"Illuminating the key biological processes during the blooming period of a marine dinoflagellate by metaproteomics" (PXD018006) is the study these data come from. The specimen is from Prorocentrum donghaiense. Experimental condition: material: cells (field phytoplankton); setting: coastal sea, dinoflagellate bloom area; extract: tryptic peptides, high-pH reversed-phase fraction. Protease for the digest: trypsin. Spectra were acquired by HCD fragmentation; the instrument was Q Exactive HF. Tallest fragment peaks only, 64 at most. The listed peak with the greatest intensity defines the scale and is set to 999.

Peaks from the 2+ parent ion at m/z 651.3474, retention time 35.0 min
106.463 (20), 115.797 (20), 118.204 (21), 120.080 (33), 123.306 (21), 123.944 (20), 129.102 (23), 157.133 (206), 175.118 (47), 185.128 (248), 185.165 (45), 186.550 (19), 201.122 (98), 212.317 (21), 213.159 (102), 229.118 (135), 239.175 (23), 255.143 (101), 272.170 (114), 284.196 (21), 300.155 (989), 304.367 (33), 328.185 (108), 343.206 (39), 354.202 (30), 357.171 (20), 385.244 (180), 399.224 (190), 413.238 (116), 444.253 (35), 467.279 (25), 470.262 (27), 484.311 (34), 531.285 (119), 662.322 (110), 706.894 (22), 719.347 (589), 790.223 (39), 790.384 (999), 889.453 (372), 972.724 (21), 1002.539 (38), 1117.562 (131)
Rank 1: LADLVAGMSTAPR
Assignment confidence: 99%
Also possible: none found
Modified residues: none
Intensity explained: 92%
Bond coverage: 11 of 12
Protein match: Lon N-terminal domain-containing protein (PCOR1329_LOCUS26295, A0ABN9S3W6)
Precursor neutral mass: 1300.680 Da
Stretches of unproven order: L1-A2
Peak identities: 175.12 (y1), 272.17 (y2), 343.21 (y3), 444.25 (y4), 531.29 (y5), 662.32 (y6), 719.35 (y7), 790.38 (y8), 889.45 (y9), 1002.54 (y10), 1117.56 (y11), 185.13 (b2), 300.16 (b3), 413.24 (b4), 255.14 (y2-NH3), 157.13 (a2), 385.24 (a4), 185.17 (LV-CO internal), 201.12 (DL-CO internal), 213.16 (LV internal), 229.12 (DL internal), 284.20 (LVA internal), 328.19 (DLV internal), 399.22 (ADLV internal)